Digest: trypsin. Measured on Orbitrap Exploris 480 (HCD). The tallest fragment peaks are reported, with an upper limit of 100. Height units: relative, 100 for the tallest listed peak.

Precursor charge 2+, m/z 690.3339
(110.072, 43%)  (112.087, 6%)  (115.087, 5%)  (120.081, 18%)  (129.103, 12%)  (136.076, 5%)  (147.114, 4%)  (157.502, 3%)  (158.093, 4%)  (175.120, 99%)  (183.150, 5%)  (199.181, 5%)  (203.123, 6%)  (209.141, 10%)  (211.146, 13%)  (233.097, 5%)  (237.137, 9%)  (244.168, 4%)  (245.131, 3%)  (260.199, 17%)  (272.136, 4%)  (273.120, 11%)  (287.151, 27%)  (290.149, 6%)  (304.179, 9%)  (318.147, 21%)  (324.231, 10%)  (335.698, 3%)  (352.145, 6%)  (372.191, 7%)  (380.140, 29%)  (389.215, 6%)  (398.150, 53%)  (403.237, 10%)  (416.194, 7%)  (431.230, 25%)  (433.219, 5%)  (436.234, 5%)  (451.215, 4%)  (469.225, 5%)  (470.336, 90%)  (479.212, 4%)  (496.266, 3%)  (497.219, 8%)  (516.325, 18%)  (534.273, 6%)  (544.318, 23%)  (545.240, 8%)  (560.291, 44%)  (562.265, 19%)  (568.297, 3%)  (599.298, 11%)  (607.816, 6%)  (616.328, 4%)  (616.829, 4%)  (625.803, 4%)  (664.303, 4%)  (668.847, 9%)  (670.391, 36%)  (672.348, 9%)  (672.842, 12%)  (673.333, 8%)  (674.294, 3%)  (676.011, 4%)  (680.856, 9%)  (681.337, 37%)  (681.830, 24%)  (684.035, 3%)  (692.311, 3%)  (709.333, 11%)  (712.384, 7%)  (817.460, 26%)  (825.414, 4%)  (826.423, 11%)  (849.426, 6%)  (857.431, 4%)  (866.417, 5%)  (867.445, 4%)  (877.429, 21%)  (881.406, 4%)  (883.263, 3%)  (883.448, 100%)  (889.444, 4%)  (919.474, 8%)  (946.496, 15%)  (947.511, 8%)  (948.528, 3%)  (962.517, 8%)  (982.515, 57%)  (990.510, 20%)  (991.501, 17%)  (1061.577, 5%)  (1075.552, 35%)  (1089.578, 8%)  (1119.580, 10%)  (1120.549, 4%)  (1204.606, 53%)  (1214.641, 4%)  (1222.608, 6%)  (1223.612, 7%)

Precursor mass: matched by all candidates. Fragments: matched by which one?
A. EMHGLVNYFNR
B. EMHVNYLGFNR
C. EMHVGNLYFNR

Option C. Number of matched b and y ions: 8 for A, 9 for B and 12 for C.

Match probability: 99%
Annotated peaks: H immonium (110.072); R-NH3 immonium (112.087); F immonium (120.081); Y immonium (136.076); y1-NH3 (158.093); y1 (175.120); int. HV-CO (209.141); a2 (233.097); int. HV (237.137); y2-NH3 (272.136); b3-H2O (380.140); b3 (398.150); y3 (436.234); a4 (469.225); b4-H2O (479.212); b4 (497.219); y9++ (560.291); y4 (599.298); y10++ (625.803); p-H2O++ (681.337); p-NH3++ (681.830); y5 (712.384); y6 (826.423); y7-NH3 (866.417); y7 (883.448); y8 (982.515); y9 (1119.580)
Probably co-isolated: FREEFPAIVDR, charge 2, m/z 689.86; its peaks: y2 (290.149); b2 (304.179); y3 (389.215); b3 (433.219); b4 (562.265); y6 (670.391); b5 (709.333); y7 (817.460); b7 (877.429); b8 (990.510); y9 (1075.552); b9 (1089.578); b10 (1204.606)